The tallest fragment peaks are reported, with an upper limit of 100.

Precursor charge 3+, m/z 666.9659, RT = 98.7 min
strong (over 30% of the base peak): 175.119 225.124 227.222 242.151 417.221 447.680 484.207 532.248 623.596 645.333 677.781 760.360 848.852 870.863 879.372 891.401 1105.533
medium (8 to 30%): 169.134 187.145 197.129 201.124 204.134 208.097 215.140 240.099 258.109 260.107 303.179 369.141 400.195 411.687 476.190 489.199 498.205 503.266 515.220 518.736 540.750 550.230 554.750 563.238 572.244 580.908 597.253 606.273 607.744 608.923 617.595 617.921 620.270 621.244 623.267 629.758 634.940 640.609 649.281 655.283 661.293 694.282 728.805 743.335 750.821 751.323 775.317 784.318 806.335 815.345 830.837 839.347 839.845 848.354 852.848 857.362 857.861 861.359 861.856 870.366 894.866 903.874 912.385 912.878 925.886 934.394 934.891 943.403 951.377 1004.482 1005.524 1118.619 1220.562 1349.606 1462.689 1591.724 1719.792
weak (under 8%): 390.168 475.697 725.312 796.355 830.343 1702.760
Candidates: {"LQQELEDTLMDLDNQR, carrying a calcium ion in place of two protons (+37.947 Da) at an undetermined site": 0.90}
Species: Danio rerio
Observed mass: 1997.876 Da
Interpreted peaks: [(645.333, "y5"), (417.221, "y3"), (760.360, "y6"), (891.401, "y7"), (242.151, "b2"), (532.248, "y4"), (175.119, "y1"), (870.863, "y14-NH3²⁺"), (879.372, "y14²⁺"), (225.124, "b2-NH3"), (1105.533, "y9"), (187.145, "internal TL-CO"), (870.366, "y14-H2O²⁺"), (934.891, "y15-NH3²⁺"), (1004.482, "y8"), (197.129, "internal TL-H2O"), (400.195, "y3-NH3"), (743.335, "y6-NH3"), (815.345, "y13²⁺"), (215.140, "internal TL"), (515.220, "y4-NH3"), (240.099, "internal QE-H2O"), (303.179, "y2"), (943.403, "y15²⁺"), (1220.562, "y10"), (751.323, "y12²⁺ isotope"), (750.821, "y12²⁺"), (934.394, "y15-H2O²⁺"), (258.109, "internal QE"), (806.335, "y13-H2O²⁺"), (661.293, "precursor-NH3³⁺"), (694.282, "y11²⁺")]

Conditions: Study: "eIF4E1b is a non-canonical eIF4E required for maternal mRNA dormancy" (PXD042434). Organism(s): Danio rerio. enzyme=trypsin. Peptide fragmentation: HCD.